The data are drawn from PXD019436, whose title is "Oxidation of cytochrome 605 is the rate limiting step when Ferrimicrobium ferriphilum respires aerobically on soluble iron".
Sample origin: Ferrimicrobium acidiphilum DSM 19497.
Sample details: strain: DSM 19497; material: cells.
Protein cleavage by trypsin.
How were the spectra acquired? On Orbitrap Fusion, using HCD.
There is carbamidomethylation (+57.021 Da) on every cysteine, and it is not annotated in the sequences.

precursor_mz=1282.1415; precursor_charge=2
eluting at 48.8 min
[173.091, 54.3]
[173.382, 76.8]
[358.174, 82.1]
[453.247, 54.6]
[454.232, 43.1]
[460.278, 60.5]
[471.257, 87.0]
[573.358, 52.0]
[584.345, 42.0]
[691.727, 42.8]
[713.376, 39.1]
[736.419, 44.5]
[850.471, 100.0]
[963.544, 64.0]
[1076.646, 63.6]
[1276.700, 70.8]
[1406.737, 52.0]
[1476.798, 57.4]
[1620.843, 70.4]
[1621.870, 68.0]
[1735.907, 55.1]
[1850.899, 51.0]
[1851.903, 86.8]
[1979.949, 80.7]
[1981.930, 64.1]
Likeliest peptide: TAGQIIEDDGSAEAEIINYLAQ[Deamidated]IK
Posterior probability: 0.95
PTMs: deamidation on Q22
Formula: C111H179N27O42
Calculated mass: 2562.2701 Da
Error: -0.6 ppm
Explained intensity: 81%
Cleavages seen: 15 of 23
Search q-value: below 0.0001
Protein: Electron transfer flavoprotein subunit beta (etfB2, A0A0D8FTU7)
Neutral mass: 2562.268 Da
Order not fixed by the main ion series: T1-A2, G3-Q4, G10-S11, A12-E13, A14-E15, A21-K24
Peak assignments: 850.471 = y7 | 471.257 = b5 | 1851.903 = y17 isotope | 358.174 = b4 | 1979.949 = y18 | 1276.700 = y11 | 1620.843 = y15 | 963.544 = y8 | 1076.646 = y9 | 460.278 = y4 | 1476.798 = y13 | 1735.907 = y16 | 453.247 = b5-H2O | 173.091 = b2 | 573.358 = y5 | 1850.899 = y17 | 736.419 = y6 | 454.232 = b5-NH3 | 584.345 = b6 | 713.376 = b7